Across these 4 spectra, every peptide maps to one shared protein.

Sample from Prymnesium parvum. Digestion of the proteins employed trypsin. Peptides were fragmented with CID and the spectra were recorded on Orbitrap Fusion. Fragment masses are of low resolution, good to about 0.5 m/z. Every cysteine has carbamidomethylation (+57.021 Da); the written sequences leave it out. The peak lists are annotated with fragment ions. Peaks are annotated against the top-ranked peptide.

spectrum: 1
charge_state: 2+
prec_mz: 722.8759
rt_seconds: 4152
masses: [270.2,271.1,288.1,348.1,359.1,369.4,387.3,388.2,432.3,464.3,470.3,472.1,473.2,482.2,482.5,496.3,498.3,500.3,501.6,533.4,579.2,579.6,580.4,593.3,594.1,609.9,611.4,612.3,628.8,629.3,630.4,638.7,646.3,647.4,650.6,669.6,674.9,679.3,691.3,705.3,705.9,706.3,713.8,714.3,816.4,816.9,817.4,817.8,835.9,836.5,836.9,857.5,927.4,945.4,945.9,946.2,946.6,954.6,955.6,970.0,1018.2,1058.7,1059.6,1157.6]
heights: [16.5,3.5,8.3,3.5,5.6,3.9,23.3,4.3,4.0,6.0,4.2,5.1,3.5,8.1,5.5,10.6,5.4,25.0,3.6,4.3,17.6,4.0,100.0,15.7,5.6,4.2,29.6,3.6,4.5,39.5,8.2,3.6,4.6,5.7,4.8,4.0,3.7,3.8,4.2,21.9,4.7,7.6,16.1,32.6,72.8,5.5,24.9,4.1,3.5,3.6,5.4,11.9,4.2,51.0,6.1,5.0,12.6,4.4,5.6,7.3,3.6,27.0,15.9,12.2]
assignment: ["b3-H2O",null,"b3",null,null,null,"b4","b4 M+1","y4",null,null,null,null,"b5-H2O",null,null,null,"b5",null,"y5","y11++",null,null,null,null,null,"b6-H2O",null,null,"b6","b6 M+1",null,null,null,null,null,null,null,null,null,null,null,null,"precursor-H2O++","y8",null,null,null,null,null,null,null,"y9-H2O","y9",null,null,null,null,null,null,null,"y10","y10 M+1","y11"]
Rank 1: STVVLEPDATLGDK
Match confidence: almost certain, 99%

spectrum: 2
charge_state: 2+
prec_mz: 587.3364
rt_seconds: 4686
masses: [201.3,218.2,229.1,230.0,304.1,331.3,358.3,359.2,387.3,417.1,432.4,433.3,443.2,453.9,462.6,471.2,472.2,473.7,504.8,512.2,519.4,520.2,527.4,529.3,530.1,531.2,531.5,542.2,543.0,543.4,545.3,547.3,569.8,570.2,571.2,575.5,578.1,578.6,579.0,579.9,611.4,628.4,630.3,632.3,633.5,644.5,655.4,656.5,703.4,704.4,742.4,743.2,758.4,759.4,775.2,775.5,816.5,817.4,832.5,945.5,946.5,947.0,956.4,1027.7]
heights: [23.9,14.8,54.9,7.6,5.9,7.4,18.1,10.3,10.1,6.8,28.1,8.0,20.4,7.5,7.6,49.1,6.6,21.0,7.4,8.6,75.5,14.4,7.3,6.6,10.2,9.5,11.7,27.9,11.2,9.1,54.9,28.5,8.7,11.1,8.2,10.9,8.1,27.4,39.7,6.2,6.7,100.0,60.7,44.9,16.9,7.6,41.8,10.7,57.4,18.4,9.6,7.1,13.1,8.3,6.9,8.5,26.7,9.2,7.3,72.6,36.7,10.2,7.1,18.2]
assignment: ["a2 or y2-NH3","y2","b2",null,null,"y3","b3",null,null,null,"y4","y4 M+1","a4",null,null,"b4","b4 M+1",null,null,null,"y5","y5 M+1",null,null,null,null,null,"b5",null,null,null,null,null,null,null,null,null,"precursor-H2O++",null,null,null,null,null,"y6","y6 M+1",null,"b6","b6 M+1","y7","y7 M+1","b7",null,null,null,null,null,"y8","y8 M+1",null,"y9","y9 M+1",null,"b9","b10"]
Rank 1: VEELALSTLAK
Match confidence: almost certain, 99%

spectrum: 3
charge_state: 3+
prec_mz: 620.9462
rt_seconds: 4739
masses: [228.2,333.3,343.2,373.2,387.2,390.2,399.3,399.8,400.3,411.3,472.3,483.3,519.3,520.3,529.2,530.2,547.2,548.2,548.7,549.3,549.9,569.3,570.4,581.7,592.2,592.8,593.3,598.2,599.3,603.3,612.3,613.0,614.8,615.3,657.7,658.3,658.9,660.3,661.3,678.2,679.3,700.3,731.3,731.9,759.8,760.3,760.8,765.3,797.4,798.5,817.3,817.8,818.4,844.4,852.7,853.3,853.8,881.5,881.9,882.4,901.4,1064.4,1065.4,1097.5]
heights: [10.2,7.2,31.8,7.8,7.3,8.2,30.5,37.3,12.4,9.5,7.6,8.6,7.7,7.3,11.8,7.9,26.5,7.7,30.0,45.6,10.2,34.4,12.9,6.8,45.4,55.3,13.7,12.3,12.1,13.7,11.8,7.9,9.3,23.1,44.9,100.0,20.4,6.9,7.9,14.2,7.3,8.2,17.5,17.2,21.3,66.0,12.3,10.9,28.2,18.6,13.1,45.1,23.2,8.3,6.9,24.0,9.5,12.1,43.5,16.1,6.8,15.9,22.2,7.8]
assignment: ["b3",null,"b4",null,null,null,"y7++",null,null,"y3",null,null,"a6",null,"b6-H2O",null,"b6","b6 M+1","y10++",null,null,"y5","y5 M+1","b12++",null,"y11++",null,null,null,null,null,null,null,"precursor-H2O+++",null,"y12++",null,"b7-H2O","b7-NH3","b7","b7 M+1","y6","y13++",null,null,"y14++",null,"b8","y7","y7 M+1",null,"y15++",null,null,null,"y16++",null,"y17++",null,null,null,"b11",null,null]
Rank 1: VGADGFMSPSDPMSAVHR
Match confidence: almost certain, 99%

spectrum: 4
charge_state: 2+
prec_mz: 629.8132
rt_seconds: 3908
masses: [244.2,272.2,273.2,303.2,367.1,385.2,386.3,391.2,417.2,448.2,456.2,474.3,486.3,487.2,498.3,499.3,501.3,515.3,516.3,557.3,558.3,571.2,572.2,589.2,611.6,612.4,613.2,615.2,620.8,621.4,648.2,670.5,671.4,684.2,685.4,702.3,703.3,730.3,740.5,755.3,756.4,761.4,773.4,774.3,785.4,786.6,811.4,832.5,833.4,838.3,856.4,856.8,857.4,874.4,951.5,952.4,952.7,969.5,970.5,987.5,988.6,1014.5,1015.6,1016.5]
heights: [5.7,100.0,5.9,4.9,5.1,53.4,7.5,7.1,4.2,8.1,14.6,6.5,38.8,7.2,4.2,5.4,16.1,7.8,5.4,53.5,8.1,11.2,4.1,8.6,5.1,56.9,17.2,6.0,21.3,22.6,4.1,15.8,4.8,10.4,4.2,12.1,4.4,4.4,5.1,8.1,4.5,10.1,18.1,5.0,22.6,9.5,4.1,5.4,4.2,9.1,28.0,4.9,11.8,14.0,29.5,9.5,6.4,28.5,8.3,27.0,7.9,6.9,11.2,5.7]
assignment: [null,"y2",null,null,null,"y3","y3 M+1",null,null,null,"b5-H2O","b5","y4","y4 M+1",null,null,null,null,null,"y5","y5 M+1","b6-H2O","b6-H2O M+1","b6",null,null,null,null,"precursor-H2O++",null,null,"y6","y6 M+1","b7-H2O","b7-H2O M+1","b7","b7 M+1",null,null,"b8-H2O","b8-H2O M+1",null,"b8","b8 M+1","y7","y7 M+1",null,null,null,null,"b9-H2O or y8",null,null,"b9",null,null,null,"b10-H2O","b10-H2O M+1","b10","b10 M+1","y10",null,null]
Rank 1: EDSAADLATIPR
Match confidence: almost certain, 99%

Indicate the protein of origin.
Peptidase M16C associated domain-containing protein (AB1Y20_010073, A0AB34K3E1).

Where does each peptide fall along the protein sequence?
VEELALSTLAK (416-426), STVVLEPDATLGDK (520-533), EDSAADLATIPR (571-582), VGADGFMSPSDPMSAVHR (679-696).

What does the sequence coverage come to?
Together they cover 55 out of 1050 residues (5%).